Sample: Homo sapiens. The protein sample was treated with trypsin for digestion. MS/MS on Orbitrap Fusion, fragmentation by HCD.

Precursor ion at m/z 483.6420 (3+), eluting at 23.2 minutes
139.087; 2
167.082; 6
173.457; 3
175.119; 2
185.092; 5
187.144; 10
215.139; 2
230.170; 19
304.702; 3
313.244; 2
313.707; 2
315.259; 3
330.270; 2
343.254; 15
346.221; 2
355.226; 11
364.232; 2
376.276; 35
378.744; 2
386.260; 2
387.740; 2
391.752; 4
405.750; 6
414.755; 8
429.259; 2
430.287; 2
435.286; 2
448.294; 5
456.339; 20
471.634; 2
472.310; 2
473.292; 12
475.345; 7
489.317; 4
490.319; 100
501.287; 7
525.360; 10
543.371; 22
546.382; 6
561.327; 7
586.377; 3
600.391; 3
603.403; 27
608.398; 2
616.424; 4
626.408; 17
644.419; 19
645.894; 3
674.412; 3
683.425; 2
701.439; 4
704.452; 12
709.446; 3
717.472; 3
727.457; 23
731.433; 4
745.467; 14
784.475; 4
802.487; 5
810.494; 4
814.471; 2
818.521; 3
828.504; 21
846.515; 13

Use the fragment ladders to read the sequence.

Neutral precursor mass: 1447.904 Da, from m/z 483.6420 at charge 3+.

y fragments, read from the C-terminus, starting with one water and one proton (19.018):
y1 376.276: +357.258 = K(+229.16)
y2 490.319: +114.043 = N
y3 603.403: +113.084 = L/I
y4 704.452: +101.049 = T
Delta mass, final y ion to intact peptide (MH+): 744.46 = a gap of unknown composition

b ions, from the N-terminus, starting at a proton (1.007):
b1 343.254: +342.247 = L/I with the terminal +229.16
b2 456.339: +113.085 = L/I
b3 543.371: +87.032 = S
b4 644.419: +101.048 = T
b5 745.467: +101.048 = T
b6 846.515: +101.048 = T
Spacing between the final b ion and MH+ minus water: 584.39 = a gap of unknown composition

Matched peptide: [+229.1629]-IISTTTLNK[+229.1629]. Calculated mass: 1447.902 Da. The steps do not tell L from I, so the letters chosen there are not shown by the ladders.

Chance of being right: 0.99
Ions assigned:
187.144 internal-TL-28
215.139 internal-TL
230.170 tag ion
315.259 a1
343.254 b1
376.276 y1
456.339 b2
472.310 y2-18
473.292 y2-17
490.319 y2
525.360 b3-18
543.371 b3
586.377 y3-17
603.403 y3
616.424 a4
626.408 b4-18
644.419 b4
704.452 y4
717.472 a5
727.457 b5-18
745.467 b5
818.521 a6
828.504 b6-18
846.515 b6